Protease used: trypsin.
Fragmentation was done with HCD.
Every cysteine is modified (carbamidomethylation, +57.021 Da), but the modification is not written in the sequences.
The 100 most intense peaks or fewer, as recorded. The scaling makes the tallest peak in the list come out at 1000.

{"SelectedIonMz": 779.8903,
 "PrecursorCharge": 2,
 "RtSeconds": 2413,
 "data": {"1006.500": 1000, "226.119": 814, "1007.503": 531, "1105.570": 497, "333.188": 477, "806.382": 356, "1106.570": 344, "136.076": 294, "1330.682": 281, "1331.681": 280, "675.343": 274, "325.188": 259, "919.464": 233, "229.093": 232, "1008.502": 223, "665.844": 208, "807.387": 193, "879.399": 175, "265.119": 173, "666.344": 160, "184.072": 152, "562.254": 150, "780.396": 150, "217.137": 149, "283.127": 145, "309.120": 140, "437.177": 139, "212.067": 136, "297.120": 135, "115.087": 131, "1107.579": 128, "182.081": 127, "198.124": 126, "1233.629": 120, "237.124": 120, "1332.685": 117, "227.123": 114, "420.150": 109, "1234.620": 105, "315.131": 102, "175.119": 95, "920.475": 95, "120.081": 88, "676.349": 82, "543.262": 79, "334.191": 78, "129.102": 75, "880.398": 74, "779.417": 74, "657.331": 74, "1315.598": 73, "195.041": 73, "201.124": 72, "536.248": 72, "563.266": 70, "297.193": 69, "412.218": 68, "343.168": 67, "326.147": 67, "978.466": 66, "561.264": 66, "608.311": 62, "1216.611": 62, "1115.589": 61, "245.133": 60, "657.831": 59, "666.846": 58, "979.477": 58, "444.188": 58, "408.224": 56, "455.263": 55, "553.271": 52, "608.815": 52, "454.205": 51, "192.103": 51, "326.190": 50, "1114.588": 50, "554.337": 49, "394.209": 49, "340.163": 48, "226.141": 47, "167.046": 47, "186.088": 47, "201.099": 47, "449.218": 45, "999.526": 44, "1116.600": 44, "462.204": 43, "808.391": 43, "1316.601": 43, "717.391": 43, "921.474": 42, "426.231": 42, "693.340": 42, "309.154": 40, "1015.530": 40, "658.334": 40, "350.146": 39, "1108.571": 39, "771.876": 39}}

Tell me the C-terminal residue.
Arginine (R).

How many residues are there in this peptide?
14 residues in total.

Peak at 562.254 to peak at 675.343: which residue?
Gap: 113.089 | Match: leucine or isoleucine (L/I) | Residue mass: 113.084

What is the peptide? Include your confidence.
NNPQVSLMLNDGTR
Est. probability: 0.99

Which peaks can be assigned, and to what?
y1+: 175.119
y3+: 333.188
y5+: 562.254
y6+: 675.343
y7+: 806.382
y8+: 919.464
y9+: 1006.500
y10+: 1105.570
y11+: 1233.629
y12+: 1330.682
y12++: 665.844
b2+: 229.093
b3+: 326.147
b4+: 454.205
b5+: 553.271
y6-H2O+: 657.331
y11-NH3+: 1216.611
y11-H2O++: 608.311
b2-NH3+: 212.067
b3-NH3+: 309.120
b4-NH3+: 437.177
b5-NH3+: 536.248
a2+: 201.099
internal PQ-CO: 198.124
internal SL: 201.124
internal LM-CO: 217.137
internal PQ: 226.119
internal LM: 245.133
internal PQV: 325.188
internal NPQ: 340.163
internal PQVS: 412.218
internal PQ M+1: 227.123
internal PQV M+1: 326.190
y3+ M+1: 334.191
y11-H2O++ M+1: 608.815
y6-H2O+ M+1: 658.334
y12++ M+1: 666.344
y12++ M+2: 666.846
y6+ M+1: 676.349
y7+ M+1: 807.387
y7+ M+2: 808.391
y8+ M+1: 920.475
y8+ M+2: 921.474
y9+ M+1: 1007.503
y9+ M+2: 1008.502
y10+ M+1: 1106.570
y10+ M+2: 1107.579
y12+ M+1: 1331.681
y12+ M+2: 1332.685